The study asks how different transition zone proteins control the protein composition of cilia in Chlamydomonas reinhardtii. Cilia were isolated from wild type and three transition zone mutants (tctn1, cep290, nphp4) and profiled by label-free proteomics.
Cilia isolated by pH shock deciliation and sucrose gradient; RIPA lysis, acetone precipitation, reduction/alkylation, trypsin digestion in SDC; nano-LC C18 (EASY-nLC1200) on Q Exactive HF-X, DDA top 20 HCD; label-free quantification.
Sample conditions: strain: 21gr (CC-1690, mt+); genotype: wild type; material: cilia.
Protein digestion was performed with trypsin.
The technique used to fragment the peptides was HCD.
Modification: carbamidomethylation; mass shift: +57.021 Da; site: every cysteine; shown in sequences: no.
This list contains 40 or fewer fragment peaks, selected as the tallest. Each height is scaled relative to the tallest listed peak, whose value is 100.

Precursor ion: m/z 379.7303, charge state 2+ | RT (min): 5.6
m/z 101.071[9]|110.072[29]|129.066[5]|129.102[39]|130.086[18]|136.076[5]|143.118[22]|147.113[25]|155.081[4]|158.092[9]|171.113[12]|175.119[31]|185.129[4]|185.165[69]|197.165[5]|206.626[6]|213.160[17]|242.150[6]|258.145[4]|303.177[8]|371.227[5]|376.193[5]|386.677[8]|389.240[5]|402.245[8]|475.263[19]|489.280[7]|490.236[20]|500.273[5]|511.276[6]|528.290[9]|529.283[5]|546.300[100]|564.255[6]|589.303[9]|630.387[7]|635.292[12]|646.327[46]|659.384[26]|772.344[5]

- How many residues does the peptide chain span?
  7 residues long.

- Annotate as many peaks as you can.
  175.119 y1; 475.263 y4; 546.300 y5; 659.384 y6; 213.160 b2; 158.092 y1-NH3; 528.290 y5-H2O; 185.165 a2; 185.129 internal LA; 101.071 imm Q

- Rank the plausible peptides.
  VLATQAR (95%)

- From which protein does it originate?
  Uncharacterized protein (CHLRE_07g321400v5, A0A2K3DJ22), residues 317 to 323.

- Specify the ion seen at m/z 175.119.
  The ion y1 gives the peak at m/z 175.119; it corresponds to the last residue (R), charge 1+.